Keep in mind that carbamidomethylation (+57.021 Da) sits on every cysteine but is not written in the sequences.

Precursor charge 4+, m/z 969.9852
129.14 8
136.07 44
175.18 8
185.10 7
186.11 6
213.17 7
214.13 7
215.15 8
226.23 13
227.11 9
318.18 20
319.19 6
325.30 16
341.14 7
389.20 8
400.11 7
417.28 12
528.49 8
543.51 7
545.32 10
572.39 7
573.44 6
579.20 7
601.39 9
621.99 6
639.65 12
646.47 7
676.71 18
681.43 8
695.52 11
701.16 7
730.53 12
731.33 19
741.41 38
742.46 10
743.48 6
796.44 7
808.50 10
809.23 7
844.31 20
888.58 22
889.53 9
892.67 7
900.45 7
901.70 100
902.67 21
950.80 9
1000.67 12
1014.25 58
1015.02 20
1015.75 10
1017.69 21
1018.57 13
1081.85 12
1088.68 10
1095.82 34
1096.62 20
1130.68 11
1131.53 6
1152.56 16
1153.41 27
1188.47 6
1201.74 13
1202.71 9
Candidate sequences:
  RLGHDTSLAHGPFPEADPQYLVEDTIEFPVQVNGK - firm, 99%
Mods: none
Formula: C174H262N46O55
Calculated monoisotopic mass: 3875.9119 Da
Error: -0.0 ppm
Explained intensity: 55%
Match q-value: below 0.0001
Protein: Leucine--tRNA ligase (leuS, A0R7H5)
Protein positions: 869-903
Measured neutral mass: 3875.912 Da
Residues the ladder does not order: R1-D5, T6-H10, G11-P12, P14-E15, A16-D17, P18-Q19, E23-T25, P29-V30, N33-K35
Assigned peaks:
136.07  immonium Y
318.18  y3
417.28  y4
545.32  y5
579.20  b5
601.39  b17^3
621.99  b12^2
676.71  b19^3
695.52  b13^2
741.41  y7
742.46  y7 13C
808.50  b15^2
888.58  y8
889.53  y8 13C
901.70  b17^2
1014.25  b19^2
1017.69  y9
1018.57  y9 13C
1088.68  b10
1095.82  b20^2
1130.68  y10
1152.56  b21^2
1201.74  b22^2

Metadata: Organism of origin: Mycolicibacterium smegmatis. The sample: material: whole cells; medium: Middlebrook 7H9; time: mid-exponential phase (OD600 0.8); genotype: wild type. Protein cleavage by trypsin. Instrument used: Orbitrap Fusion. The fragment scans are low resolution (about ±0.5 m/z).